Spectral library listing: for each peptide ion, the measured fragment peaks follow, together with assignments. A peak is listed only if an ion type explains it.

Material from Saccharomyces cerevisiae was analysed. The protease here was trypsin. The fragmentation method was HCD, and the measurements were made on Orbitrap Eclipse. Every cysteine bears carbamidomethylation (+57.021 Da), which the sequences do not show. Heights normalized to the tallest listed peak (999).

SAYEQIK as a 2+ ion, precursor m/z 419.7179
mass=159.076, height=193 b2
mass=240.097, height=49 int. EQ-H2O
mass=258.107, height=127 int. EQ
mass=260.196, height=211 y2
mass=265.117, height=131 int. YE-CO
mass=293.112, height=153 int. YE
mass=340.683, height=83 y5++
mass=370.244, height=149 y3-H2O
mass=371.228, height=146 y3-NH3
mass=388.254, height=180 y3
mass=499.287, height=202 y4-H2O
mass=517.296, height=486 y4
mass=534.256, height=77 int. YEQI
mass=680.359, height=999 y5
mass=751.395, height=168 y6
Posterior probability: 0.98

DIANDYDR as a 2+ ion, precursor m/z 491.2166
mass=158.092, height=330 y1-NH3
mass=175.118, height=210 y1
mass=201.123, height=999 a2
mass=229.118, height=170 b2
mass=273.119, height=74 y2-NH3
mass=453.209, height=168 y3
mass=568.234, height=83 y4
mass=665.250, height=45 y5-NH3
mass=682.277, height=296 y5
mass=736.291, height=62 y6-NH3
mass=753.315, height=888 y6
Posterior probability: 0.99

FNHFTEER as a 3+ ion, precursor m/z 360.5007
mass=175.118, height=658 y1
mass=224.113, height=134 int. NH-CO
mass=234.122, height=119 a2
mass=252.108, height=532 int. NH
mass=286.149, height=118 y2-H2O
mass=304.160, height=683 y2
mass=381.166, height=120 b3-H2O
mass=382.150, height=168 b3-NH3
mass=399.176, height=284 b3
mass=409.691, height=206 y6++
mass=415.191, height=217 y3-H2O
mass=433.203, height=414 y3
mass=516.239, height=137 y4-H2O
mass=534.250, height=713 y4
mass=663.307, height=237 y5-H2O
mass=681.318, height=999 y5
Posterior probability: 0.99